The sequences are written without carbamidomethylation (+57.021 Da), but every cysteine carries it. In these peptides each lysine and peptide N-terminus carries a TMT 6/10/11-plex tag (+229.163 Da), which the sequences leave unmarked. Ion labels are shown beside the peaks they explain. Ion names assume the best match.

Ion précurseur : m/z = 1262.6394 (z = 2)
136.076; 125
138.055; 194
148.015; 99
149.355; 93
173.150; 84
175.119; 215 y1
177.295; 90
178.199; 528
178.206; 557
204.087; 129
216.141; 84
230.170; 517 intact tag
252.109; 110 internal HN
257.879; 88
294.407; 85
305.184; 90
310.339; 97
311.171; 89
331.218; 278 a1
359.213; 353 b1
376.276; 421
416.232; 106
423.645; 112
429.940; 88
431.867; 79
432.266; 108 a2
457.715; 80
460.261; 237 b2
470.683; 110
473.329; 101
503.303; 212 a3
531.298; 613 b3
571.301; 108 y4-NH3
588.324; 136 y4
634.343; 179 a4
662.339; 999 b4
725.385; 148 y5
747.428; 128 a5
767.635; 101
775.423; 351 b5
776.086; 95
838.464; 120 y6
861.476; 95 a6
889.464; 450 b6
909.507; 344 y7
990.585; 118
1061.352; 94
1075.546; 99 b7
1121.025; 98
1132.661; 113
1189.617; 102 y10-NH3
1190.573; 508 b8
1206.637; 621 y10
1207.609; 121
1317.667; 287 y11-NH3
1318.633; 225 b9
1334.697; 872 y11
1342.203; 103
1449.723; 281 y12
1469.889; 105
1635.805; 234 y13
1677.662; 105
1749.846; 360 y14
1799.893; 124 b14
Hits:
  ETAMINWDQPAEAIHNWIR, probability 99%
Calculated monoisotopic mass: 2523.2532 Da
Error: +4.4 ppm
Cleavages seen: 14 of 18
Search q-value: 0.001
Species: Mus musculus

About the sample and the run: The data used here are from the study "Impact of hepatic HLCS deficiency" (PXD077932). The sample is from Mus musculus. Conditions of this sample: run type: fraction series; material: liver; genotype: Hlcs floxed; time: 24 h fasted; tmt mix: eGFP-injected control and iCre-injected Hlcs liver knockout; fraction: 5. The digesting enzyme was trypsin. Instrument = Orbitrap Fusion Lumos; fragmentation = HCD.